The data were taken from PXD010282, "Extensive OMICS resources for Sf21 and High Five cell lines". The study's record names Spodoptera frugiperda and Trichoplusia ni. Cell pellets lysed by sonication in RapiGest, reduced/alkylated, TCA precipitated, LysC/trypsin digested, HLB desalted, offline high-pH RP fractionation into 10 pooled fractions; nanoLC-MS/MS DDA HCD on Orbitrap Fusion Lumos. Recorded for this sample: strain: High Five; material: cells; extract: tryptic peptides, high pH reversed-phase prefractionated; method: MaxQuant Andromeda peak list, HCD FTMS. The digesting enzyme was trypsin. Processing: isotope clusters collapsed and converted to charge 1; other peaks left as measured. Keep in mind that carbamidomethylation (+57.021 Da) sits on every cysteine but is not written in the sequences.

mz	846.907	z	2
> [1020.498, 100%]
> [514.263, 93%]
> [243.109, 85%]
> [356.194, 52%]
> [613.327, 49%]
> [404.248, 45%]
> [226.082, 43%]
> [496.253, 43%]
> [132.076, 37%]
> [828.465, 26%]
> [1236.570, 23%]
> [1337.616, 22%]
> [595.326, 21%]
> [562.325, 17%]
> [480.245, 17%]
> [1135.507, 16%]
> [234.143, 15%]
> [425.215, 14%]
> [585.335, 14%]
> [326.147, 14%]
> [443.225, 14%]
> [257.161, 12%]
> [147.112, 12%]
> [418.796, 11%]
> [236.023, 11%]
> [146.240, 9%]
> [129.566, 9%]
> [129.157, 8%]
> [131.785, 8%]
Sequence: NQLTTN(+0.98)PENTVFDAK 0.98
Mods: deamidation on N6
Molecular formula: C72H113N19O28
Theoretical neutral mass: 1691.8002 Da
Backbone bonds with an ion: 6 of 14
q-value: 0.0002
Neutral mass: 1691.799 Da
Annotated peaks:
| m/z | ion |
|---|---|
| 147.112 | y1 |
| 226.082 | b2-NH3 |
| 243.109 | b2 |
| 356.194 | b3 |
| 480.245 | y4 |
| 1020.498 | y9 |
| 1236.570 | y11 |
| 1337.616 | y12 |